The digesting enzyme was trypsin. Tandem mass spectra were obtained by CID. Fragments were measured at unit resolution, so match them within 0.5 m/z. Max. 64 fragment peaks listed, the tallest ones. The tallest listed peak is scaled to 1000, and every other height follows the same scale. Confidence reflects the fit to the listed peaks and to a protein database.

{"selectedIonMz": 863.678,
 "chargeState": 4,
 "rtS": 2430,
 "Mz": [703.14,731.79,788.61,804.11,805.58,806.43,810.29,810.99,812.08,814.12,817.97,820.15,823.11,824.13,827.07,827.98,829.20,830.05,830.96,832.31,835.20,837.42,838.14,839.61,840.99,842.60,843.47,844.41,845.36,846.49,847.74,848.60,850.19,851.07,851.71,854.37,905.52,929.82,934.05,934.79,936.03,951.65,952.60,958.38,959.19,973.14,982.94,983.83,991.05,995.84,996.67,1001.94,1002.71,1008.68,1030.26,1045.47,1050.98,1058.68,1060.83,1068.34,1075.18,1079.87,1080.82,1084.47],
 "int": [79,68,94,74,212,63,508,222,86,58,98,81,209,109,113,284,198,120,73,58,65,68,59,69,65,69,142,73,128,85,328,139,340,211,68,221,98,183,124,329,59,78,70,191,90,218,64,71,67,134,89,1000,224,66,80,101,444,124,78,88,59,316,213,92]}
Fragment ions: -
Sequence: not identified
Neutral mass: 3450.683 Da